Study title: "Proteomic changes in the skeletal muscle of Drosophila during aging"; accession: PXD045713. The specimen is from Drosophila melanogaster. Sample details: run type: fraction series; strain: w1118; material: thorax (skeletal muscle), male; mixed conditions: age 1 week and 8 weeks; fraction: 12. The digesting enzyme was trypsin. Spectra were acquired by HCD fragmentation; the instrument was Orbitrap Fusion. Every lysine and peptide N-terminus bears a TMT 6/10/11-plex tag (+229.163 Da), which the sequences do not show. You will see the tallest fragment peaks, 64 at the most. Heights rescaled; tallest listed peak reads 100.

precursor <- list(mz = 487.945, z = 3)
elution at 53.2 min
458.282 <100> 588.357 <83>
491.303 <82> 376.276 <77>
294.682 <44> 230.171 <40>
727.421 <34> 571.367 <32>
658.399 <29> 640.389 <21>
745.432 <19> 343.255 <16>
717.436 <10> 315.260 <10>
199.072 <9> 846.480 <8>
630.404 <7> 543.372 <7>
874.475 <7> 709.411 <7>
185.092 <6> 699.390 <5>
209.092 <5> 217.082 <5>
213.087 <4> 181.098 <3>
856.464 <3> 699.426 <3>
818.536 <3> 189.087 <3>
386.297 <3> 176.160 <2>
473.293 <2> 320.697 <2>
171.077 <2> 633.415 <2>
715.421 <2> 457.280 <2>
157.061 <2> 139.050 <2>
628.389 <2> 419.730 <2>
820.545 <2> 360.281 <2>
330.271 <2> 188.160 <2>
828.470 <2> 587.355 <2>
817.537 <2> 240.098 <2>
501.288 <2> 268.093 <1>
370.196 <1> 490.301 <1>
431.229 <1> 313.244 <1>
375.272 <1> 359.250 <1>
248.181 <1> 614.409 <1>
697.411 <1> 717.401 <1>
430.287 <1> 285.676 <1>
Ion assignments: int PD-CO = 185.09; int SE-CO = 189.09; int SE-H2O = 199.07; int PD = 213.09; int SE = 217.08; tag ion = 230.17; y(3)-H2O++ = 285.68; y(3)++ = 294.68; a(1)+ = 315.26; b(1)+ = 343.26; y(1)-NH3+ = 359.25; y(1)+ = 376.28; a(2)+ = 430.29; b(2)+ = 458.28; y(2)-H2O+ = 473.29; y(2)+ = 491.30; a(3)+ = 543.37; b(3)+ = 571.37; y(3)+ = 588.36; a(4)+ = 630.40; b(4)-H2O+ = 640.39; b(4)+ = 658.40; y(4)-H2O+ = 699.39; y(4)+ = 717.40; a(5)+ = 717.44; b(5)-H2O+ = 727.42; b(5)+ = 745.43; a(6)+ = 846.48; b(6)-H2O+ = 856.46; b(6)+ = 874.48
ID: IDLSSEPDK - 99%
Modifications: only the fixed ones | Calculated mass: 1460.8128 Da | Matched intensity: 91% | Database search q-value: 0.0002 | Species: Drosophila melanogaster | Residues whose order the peaks leave open: none